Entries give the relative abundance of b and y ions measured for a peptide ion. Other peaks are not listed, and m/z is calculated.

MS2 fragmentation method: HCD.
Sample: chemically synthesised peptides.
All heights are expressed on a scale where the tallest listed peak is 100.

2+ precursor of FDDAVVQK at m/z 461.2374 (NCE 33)
147.113	50	y1
263.103	51	b2
275.171	73	y2
374.240	100	y3
378.130	48	b3
449.167	21	b4
473.308	34	y4
544.345	44	y5
548.235	7	b5
659.372	94	y6
774.399	98	y7

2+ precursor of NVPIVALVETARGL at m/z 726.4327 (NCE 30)
132.102	4	y1
189.123	2	y2
214.119	28	b2
311.171	9	b3
345.224	7	y3
416.262	7	y4
424.255	7	b4
517.309	15	y5
523.324	5	b5
594.361	3	b6
619.877	63	y12++
646.352	40	y6
707.445	4	b7
745.420	60	y7
858.504	44	y8
929.541	70	y9
1028.610	68	y10
1107.641	3	b11
1141.694	15	y11
1238.747	100	y12

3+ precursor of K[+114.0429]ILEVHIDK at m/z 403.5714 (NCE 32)
147.113	40	y1
256.645	48	y4++
262.140	52	y2
306.179	45	y5++
356.229	12	b2
370.701	8	y6++
375.224	67	y3
427.243	88	y7++
469.313	4	b3
483.785	24	y8++
512.283	98	y4
598.356	6	b4
611.351	87	y5
740.394	100	y6
853.478	87	y7
966.562	19	y8

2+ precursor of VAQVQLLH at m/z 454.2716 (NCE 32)
156.077	100	y1
171.113	19	b2
269.161	32	y2
299.171	15	b3
382.245	14	y3
510.303	10	y4
609.372	22	y5
737.430	9	y6
808.468	13	y7

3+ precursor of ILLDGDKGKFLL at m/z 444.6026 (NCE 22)
132.102	1	y1
227.175	14	b2
245.186	1	y2
439.261	4	y8++
496.774	6	y9++
544.311	5	b10++
553.316	100	y10++
577.371	1	y5
600.853	2	b11++
609.858	71	y11++
877.514	1	y8
992.541	1	y9